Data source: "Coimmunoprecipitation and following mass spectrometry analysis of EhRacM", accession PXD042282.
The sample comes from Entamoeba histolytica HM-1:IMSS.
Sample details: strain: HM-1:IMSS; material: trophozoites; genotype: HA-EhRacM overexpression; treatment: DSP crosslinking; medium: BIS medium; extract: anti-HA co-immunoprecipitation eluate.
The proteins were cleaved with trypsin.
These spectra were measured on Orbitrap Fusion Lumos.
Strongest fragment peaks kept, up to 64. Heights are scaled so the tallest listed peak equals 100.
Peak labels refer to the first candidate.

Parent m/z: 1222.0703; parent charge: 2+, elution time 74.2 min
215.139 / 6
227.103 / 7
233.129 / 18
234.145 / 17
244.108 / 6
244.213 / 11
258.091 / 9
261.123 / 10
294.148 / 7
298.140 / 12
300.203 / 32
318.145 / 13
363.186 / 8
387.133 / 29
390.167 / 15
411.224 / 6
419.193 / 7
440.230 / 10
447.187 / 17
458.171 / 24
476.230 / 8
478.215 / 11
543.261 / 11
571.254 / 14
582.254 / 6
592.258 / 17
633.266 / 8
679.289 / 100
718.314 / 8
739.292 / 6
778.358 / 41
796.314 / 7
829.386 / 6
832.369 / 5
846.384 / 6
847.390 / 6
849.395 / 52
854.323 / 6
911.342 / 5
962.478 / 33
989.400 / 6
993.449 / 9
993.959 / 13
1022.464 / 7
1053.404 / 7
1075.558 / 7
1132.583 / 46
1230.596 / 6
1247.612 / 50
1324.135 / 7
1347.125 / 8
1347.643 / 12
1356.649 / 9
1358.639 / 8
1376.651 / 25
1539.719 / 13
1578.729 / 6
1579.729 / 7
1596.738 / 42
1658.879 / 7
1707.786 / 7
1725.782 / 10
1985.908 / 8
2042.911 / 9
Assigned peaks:
215.139 → b2
233.129 → internal PY-28
234.145 → y2
244.108 → internal WG
261.123 → internal PY
318.145 → internal GPY
363.186 → y3
390.167 → internal PYE
440.230 → b4-18
447.187 → internal GPYE
478.215 → y4
592.258 → y5
679.289 → y6
739.292 → internal PYEGYE
778.358 → y7
829.386 → b7-18
832.369 → y8-17
847.390 → b7
849.395 → y8
962.478 → y9
993.449 → y18^2+
993.959 → y18^2+ isotope
1075.558 → y10
1132.583 → y11
1230.596 → y12-17
1247.612 → y12
1358.639 → y13-18
1376.651 → y13
1539.719 → y14
1578.729 → y15-18
1579.729 → y15-18 isotope
1596.738 → y15
1725.782 → y16
1985.908 → y18
2042.911 → y19
Matches:
* LTWGPYEGYEN(deam)GIIAVSNDESK [99%]
Modified residues: deamidation on N11 | Molecular formula: C109H159N25O39 | Error: +1.4 ppm | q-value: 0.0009 | Species: Entamoeba histolytica